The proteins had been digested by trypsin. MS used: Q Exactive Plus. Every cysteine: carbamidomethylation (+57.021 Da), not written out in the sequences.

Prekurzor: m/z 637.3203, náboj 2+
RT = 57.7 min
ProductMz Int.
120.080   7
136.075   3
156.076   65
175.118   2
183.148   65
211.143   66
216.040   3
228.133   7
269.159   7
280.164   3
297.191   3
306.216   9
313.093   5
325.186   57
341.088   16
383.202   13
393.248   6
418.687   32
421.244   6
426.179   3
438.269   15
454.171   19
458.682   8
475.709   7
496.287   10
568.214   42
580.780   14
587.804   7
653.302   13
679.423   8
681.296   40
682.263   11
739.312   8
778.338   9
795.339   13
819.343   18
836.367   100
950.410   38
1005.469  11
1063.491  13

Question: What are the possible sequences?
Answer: IPLNPY[Phospho]LNLH - 0.99

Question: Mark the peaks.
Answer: 156.076 [y1] | 269.159 [y2] | 383.202 [y3] | 496.287 [y4] | 739.312 [y5] | 836.367 [y6] | 418.687 [y6^2] | 950.410 [y7] | 475.709 [y7^2] | 1063.491 [y8] | 580.780 [y9^2] | 211.143 [b2] | 438.269 [b4] | 1005.469 [b8] | 819.343 [y6-17] | 306.216 [b3-18] | 421.244 [b4-17] | 183.148 [a2] | 228.133 [LN internal] | 313.093 [PY[Phospho]-28 internal] | 325.186 [PLN internal] | 341.088 [PY[Phospho] internal] | 454.171 [PY[Phospho]L internal] | 568.214 [LNPY[Phospho] internal] | 681.296 [PY[Phospho]LNL internal] | 136.075 [imm. Y] | 216.040 [imm. Y(ph)]

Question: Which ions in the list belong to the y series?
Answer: y1, y2, y3, y4, y5, y6, y7, y8 and y9.

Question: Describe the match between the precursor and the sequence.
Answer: The calculated m/z equals 637.3207; accordingly, the error equals -0.6 ppm.

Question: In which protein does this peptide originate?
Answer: Isoform 2 of Ribonucleoprotein PTB-binding 1 (RAVER1, Q8IY67-2), residues 504 to 513.

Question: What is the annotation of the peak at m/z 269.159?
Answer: The signal at m/z 269.159 is annotated y2: the last 2 residues (LH), charge 1+.